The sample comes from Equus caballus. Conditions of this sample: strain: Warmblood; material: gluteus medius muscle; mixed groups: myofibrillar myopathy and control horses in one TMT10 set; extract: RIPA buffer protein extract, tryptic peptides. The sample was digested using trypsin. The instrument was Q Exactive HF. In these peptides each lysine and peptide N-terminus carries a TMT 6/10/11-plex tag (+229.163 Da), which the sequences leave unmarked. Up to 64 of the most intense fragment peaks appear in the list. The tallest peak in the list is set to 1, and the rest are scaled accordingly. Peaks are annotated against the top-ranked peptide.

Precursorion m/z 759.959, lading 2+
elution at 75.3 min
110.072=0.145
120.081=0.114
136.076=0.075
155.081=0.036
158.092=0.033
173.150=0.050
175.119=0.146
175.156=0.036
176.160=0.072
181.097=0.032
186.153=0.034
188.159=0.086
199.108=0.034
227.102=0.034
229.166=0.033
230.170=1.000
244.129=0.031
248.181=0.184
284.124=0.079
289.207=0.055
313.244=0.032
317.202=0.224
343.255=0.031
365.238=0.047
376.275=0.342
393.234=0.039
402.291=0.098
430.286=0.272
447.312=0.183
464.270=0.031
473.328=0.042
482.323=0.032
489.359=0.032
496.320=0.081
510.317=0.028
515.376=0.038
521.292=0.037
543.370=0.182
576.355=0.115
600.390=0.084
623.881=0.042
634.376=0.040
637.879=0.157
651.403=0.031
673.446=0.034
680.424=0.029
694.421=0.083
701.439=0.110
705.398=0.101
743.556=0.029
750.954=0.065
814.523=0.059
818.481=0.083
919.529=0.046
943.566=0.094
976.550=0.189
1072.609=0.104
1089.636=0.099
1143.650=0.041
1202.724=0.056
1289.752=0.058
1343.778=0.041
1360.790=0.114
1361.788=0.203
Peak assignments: y1 +K (376.28) | y2 +A (447.31) | y3 +E (576.36) | y4 +E (705.40) | y5 +L (818.48) | y6 +T (919.53) | y7 +G (976.55) | y8 +L (1089.64) | y9 +L (1202.72) | b1 +S (317.20) | b2 +L (430.29) | b3 +L (543.37) | b4 +G (600.39) | b5 +T (701.44) | b6 +L (814.52) | b7 +E (943.57) | b8 +E (1072.61) | b9 +A (1143.65) | a1 (289.21) | a2 (402.29) | a3 (515.38) | a5 (673.45) | parent-18^2 (750.95) | cleaved tag (230.17)
Peptide matches:
#1 SLLGTLEEAK | 0.99
Elemental formula: C62[13C]8H121N13[15N]2O21 | Theoretical neutral mass: 1517.9071 Da | Matched intensity: 59% | Bond coverage: 9 of 9 | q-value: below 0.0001 | Protein match: Clusterin (CLU, Q29482) | Residues: 68-77 | Organism: Equus caballus | Precursor neutral mass: 1517.903 Da